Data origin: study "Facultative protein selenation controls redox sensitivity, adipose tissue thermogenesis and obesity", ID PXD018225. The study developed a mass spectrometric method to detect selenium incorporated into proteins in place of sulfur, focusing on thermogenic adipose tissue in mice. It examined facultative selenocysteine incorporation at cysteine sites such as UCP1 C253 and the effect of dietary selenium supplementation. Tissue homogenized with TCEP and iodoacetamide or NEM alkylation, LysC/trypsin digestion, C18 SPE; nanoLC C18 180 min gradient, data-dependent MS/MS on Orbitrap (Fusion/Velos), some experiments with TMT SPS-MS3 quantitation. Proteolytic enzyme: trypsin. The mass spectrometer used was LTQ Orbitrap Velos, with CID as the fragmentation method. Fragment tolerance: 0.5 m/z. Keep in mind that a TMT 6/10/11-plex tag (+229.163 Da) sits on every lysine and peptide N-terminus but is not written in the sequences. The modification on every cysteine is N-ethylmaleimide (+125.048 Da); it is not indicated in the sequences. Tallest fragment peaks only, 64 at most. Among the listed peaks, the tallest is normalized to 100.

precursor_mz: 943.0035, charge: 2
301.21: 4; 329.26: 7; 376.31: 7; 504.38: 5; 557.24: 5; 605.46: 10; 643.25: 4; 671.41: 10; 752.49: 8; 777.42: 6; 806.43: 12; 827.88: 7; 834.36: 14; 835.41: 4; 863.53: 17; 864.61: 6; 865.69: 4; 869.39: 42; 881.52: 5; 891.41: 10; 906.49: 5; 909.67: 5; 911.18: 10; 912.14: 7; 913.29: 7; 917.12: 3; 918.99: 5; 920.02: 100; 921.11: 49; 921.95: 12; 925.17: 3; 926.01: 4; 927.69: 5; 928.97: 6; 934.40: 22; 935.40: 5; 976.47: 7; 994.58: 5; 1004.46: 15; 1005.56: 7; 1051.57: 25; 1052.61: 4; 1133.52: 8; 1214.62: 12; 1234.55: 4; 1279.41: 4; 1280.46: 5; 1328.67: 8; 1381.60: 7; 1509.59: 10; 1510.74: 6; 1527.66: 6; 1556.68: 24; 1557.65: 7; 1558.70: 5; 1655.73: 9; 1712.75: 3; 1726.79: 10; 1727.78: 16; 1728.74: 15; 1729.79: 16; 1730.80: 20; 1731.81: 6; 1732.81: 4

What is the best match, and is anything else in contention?
VCNYGLT(+27.99)FTQK
Confidence: good, 90%

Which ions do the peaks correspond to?
376.31 y1, 504.38 y2, 605.46 y3, 752.49 y4, 881.52 y5, 994.58 y6, 1051.57 y7, 1214.62 y8, 1328.67 y9, 1556.68 y10, 329.26 b1, 557.24 b2, 671.41 b3, 834.36 b4, 891.41 b5, 1004.46 b6, 1133.52 b7, 1280.46 b8, 1381.60 b9, 1509.59 b10, 301.21 a1, 643.25 a3, 806.43 a4, 835.41 b4 isotope, 1005.56 b6 isotope, 1052.61 y7 isotope, 1510.74 b10 isotope, 1557.65 y10 isotope

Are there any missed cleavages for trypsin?
No, none.

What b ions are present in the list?
b1, b2, b3, b4, b5, b6, b7, b8, b9 and b10.

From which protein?
Non-selective voltage-gated ion channel VDAC3 (Vdac3, Q60931), residues 64 to 74.

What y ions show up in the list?
y1, y2, y3, y4, y5, y6, y7, y8, y9 and y10.